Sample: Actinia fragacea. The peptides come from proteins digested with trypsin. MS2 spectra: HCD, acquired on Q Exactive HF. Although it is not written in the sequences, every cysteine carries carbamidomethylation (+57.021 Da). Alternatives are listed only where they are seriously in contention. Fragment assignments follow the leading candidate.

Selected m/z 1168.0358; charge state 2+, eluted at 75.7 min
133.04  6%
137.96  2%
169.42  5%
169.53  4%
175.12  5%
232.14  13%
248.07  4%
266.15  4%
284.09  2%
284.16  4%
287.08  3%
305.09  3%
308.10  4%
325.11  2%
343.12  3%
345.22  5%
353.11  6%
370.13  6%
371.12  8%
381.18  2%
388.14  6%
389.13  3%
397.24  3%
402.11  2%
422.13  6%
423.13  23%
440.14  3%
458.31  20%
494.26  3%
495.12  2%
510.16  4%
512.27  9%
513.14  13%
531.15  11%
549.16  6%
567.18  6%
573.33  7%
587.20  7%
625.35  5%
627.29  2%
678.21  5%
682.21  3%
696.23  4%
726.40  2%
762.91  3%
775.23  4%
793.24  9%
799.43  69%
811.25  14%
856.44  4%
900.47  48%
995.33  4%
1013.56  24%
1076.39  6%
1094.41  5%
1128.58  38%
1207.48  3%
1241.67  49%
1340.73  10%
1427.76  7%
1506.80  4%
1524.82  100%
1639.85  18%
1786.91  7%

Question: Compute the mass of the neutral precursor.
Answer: 2334.057 Da = 2 × (m/z − 1.00728).

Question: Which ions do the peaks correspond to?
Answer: 175.12 is y1 +R | 232.14 is y2 +G | 345.22 is y3 +L | 458.31 is y4 +L | 573.33 is y5 +D | 799.43 is y7 +PE | 900.47 is y8 +T | 1013.56 is y9 +I | 1128.58 is y10 +D | 1241.67 is y11 +L | 1340.73 is y12 +V | 1427.76 is y13 +S | 1524.82 is y14 +P | 762.91 is y14 2+ | 1639.85 is y15 +D | 1786.91 is y16 +F | 389.13 is b4 | 549.16 is b5 +C | 696.23 is b6 +F | 811.25 is b7 +D | 995.33 is b9 +PS | 1094.41 is b10 +V | 1207.48 is b11 +L | 1506.80 is y14-H2O | 284.09 is b3-H2O | 371.12 is b4-H2O | 531.15 is b5-H2O | 678.21 is b6-H2O | 793.24 is b7-H2O | 1076.39 is b10-H2O | 248.07 is int(SC) | 266.15 is int(PSV-H2O) | 284.16 is int(PSV) | 287.08 is int(GSC-H2O) | 305.09 is int(GSC) | 308.10 is int(CF) | 397.24 is int(PSVL) | 423.13 is int(CFD) | 510.16 is int(SCFD) | 512.27 is int(PSVLD) | 625.35 is int(PSVLDI) | 133.04 is imm. C(cam)

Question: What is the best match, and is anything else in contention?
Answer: EDGSCFDPSVLDITPEDLLGR
Match confidence: very high, 99%

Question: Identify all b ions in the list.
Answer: b4, b5, b6, b7, b9, b10 and b11.

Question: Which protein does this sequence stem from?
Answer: 60S acidic ribosomal protein P0 (LOC116299765, A0A6P8IEL0, Actinia tenebrosa), residues 194 to 214.

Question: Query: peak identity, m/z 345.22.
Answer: mz=345.22; ion=y3; description=the last 3 residues (LGR), charge 1+